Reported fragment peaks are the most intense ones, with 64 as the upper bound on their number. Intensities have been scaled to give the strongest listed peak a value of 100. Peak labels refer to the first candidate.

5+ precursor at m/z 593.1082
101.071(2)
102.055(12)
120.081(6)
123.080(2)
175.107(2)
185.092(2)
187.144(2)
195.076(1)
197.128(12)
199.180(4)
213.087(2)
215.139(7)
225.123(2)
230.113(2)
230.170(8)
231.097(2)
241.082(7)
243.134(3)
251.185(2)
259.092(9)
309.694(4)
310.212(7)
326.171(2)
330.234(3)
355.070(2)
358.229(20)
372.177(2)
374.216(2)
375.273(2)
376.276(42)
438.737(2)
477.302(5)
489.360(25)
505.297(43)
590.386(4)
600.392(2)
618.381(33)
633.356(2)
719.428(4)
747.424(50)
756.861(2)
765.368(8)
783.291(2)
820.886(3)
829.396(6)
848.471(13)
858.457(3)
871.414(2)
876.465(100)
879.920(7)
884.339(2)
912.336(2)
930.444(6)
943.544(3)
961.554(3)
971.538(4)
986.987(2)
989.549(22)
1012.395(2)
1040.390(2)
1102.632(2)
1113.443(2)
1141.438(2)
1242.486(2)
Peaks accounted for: b5 876.465, b4 747.424, b2 505.297, y1 376.276, b3 618.381, y2 489.360, b6 989.549, b1 358.229, a5 848.471, int. LT-H2O 197.128, Imm-E 102.055, int. EE 259.092, whole tag 230.170, y10²⁺ 765.368, int. EE-H2O 241.082, int. LT 215.139, y12²⁺ 879.920, y11²⁺ 829.396, y13²⁺ 930.444, Imm-F 120.081, a2 477.302, a3 590.386, a4 719.428, b6-H2O 971.538, a6 961.554, int. LE 243.134, b5-H2O 858.457, a1 330.234, y11-NH3²⁺ 820.886, y3-H2O 600.392, y8²⁺ 633.356, y14²⁺ 986.987, int. LE-H2O 225.123, int. LT-CO 187.144, int. TQ 230.113, Imm-Q 101.071, b7 1102.632, y12-NH3²⁺ 871.414, y10-NH3²⁺ 756.861, int. EE-CO 231.097, int. LEE 372.177
Putative peptide: (+229.16)-QFLEELLTTQC(+45.99)DRFSQEEIK(+229.16), 0.99
PTMs: a TMT 6/10/11-plex tag on the N-terminus, methylthio (MMTS) blocking on C11 and a TMT 6/10/11-plex tag on K20 | Molecular formula: C124[13C]8H211N29[15N]2O41S2 | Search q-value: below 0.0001 | Order taken from the database: C11-D12, R13-E18

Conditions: The sample originates from Mus musculus. Conditions of this sample: strain: C57BL/6J; material: quadriceps muscle; extract: TiO2 phosphopeptide enrichment (acetyl-lysine flow-through); sex: male; mixed groups: young, aged, aged + Corylin, pooled reference. Proteins were cut into peptides with trypsin. Measured on Orbitrap Fusion Lumos.